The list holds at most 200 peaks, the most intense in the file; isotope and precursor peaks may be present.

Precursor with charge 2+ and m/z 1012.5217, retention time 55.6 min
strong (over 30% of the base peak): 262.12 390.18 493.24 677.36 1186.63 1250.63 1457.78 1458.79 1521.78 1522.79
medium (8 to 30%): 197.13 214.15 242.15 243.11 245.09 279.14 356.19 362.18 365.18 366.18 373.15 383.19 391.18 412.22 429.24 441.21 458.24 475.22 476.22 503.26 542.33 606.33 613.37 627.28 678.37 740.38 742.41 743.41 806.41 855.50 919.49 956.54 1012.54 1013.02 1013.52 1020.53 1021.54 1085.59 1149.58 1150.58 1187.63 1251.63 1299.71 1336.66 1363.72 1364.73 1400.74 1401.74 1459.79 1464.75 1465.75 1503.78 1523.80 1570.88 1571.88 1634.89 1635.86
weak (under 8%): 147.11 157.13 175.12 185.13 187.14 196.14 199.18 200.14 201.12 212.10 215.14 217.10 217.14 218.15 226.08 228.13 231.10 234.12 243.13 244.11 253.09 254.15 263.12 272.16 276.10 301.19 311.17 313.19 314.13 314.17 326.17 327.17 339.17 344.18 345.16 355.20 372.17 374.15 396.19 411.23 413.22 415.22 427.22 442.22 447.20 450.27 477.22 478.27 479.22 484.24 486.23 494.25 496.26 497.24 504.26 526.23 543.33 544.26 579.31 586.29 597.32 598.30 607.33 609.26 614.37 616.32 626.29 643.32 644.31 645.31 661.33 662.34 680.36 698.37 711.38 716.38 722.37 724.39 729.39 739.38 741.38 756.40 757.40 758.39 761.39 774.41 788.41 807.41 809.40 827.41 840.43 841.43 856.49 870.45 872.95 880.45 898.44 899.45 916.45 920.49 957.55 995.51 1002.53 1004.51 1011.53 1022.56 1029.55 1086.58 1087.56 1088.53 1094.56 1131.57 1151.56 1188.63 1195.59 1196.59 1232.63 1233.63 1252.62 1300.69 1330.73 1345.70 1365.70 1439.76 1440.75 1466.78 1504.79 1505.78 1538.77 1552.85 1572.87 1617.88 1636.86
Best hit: FNQIGTLTETLEAIQM(ox)AK
Match probability: 99%
Modifications: oxidation on M16; Formula: C88H146N22O30S; Calculated monoisotopic mass: 2023.0296 Da; Precursor mass error: -0.4 ppm; Explained intensity: 71%; Cleavages seen: 16 of 17; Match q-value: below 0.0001; Residues the ladder does not order: F1-N2
Assigned peaks: 147.11 -> y1, 218.15 -> y2, 365.18 -> y3, 493.24 -> y4, 606.33 -> y5, 677.36 -> y6, 806.41 -> y7, 919.49 -> y8, 1020.53 -> y9, 1149.58 -> y10, 1250.63 -> y11, 1363.72 -> y12, 1464.75 -> y13, 1521.78 -> y14, 761.39 -> y14^2+, 1634.89 -> y15, 262.12 -> b2, 390.18 -> b3, 503.26 -> b4, 661.33 -> b6, 774.41 -> b7, 1004.51 -> b9, 200.14 -> y2-18, 201.12 -> y2-17, 301.19 -> y3-64, 429.24 -> y4-64, 476.22 -> y4-17, 542.33 -> y5-64, 613.37 -> y6-64, 742.41 -> y7-64, 788.41 -> y7-18, 855.50 -> y8-64, 956.54 -> y9-64, 1002.53 -> y9-18, 1131.57 -> y10-18, 1186.63 -> y11-64, 1232.63 -> y11-18, 1299.71 -> y12-64, 1345.70 -> y12-18, 1457.78 -> y14-64, 1503.78 -> y14-18, 729.39 -> y14-64^2+, 872.95 -> y16-18^2+, 245.09 -> b2-17, 372.17 -> b3-18, 373.15 -> b3-17, 486.23 -> b4-17, 643.32 -> b6-18, 644.31 -> b6-17, 756.40 -> b7-18, 757.40 -> b7-17, 1087.56 -> b10-18, 1088.53 -> b10-17, 234.12 -> a2, 362.18 -> a3, 157.13 -> internal AI-28, 185.13 -> internal AI, 187.14 -> internal TL-28, 197.13 -> internal TL-18, 214.15 -> internal QI-28, 215.14 -> internal TL, 231.10 -> internal TE, 242.15 -> internal QI, 243.11 -> internal NQ, 243.13 -> internal LE, 254.15 -> internal IGT-18, 272.16 -> internal IGT, 276.10 -> internal QM(ox), 313.19 -> internal AIQ, 314.17 -> internal LEA, 326.17 -> internal LTE-18, 344.18 -> internal LTE, 356.19 -> internal NQI, 415.22 -> internal TLEA, 244.11 -> internal NQ isotope, 263.12 -> b2 isotope, 366.18 -> y3 isotope, 374.15 -> b3-17 isotope, 391.18 -> b3 isotope, 477.22 -> y4-17 isotope, 494.25 -> y4 isotope, 543.33 -> y5-64 isotope, 607.33 -> y5 isotope, 614.37 -> y6-64 isotope, 662.34 -> b6 isotope, 678.37 -> y6 isotope, 743.41 -> y7-64 isotope, 807.41 -> y7 isotope, 856.49 -> y8-64 isotope, 920.49 -> y8 isotope, 1021.54 -> y9 isotope, 1150.58 -> y10 isotope, 1187.63 -> y11-64 isotope, 1188.63 -> y11-64 2nd isotope, 1233.63 -> y11-18 isotope, 1251.63 -> y11 isotope, 1252.62 -> y11 2nd isotope, 1364.73 -> y12 isotope, 1458.79 -> y14-64 isotope, 1459.79 -> y14-64 2nd isotope, 1465.75 -> y13 isotope, 1504.79 -> y14-18 isotope, 1505.78 -> y14-18 2nd isotope, 1522.79 -> y14 isotope, 1523.80 -> y14 2nd isotope

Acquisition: Proteolysis: trypsin. MS instrument: Q Exactive.